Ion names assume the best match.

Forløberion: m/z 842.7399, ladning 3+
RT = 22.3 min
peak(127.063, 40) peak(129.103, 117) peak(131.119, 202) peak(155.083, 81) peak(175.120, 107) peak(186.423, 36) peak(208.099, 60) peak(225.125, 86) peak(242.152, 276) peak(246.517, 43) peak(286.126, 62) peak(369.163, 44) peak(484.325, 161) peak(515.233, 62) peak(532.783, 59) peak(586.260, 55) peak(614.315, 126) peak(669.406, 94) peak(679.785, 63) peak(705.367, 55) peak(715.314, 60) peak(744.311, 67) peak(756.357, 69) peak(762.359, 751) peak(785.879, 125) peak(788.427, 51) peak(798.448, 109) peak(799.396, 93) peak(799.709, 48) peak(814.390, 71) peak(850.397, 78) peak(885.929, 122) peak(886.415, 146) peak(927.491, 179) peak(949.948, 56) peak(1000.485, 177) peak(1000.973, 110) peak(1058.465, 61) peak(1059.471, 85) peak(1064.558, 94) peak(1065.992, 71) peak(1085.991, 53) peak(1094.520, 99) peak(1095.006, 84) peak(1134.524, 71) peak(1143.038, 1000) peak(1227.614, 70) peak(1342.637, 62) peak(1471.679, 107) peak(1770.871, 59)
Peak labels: 175.120 [y1+]; 484.325 [y4+]; 669.406 [y6+]; 798.448 [y7+]; 927.491 [y8+]; 1064.558 [y9+]; 532.783 [y9++]; 1227.614 [y10+]; 614.315 [y10++]; 1342.637 [y11+]; 1471.679 [y12+]; 785.879 [y13++]; 850.397 [y14++]; 885.929 [y15++]; 949.948 [y16++]; 1000.485 [y17++]; 1065.992 [y18++]; 1094.520 [y19++]; 1143.038 [y20++]; 762.359 [y20+++]; 242.152 [b2+]; 756.357 [b7+]; 1085.991 [y19-NH3++]; 1134.524 [y20-NH3++]; 225.125 [b2-NH3+]; 155.083 [int. PG]
First choice: IQPGMTQAEVEDYHEEGQPLVR
Confidence in the match: confident
Alternatives: n/a
Modified residues: none; Backbone bonds with an ion: 17 of 21; Measured neutral mass: 2525.198 Da

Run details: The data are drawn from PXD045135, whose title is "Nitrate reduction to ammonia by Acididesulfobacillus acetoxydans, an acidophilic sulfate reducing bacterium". Species sampled: Acididesulfobacillus acetoxydans. Experimental condition: strain: DSM 29876; material: cells; medium: anoxic basal medium with glycerol and yeast extract; time: mid-exponential phase; treatment: nitrate as electron acceptor (20 mM nitrate). Enzymatic digestion was performed using trypsin. Mass spectrometer Orbitrap Exploris 480, fragmentation HCD.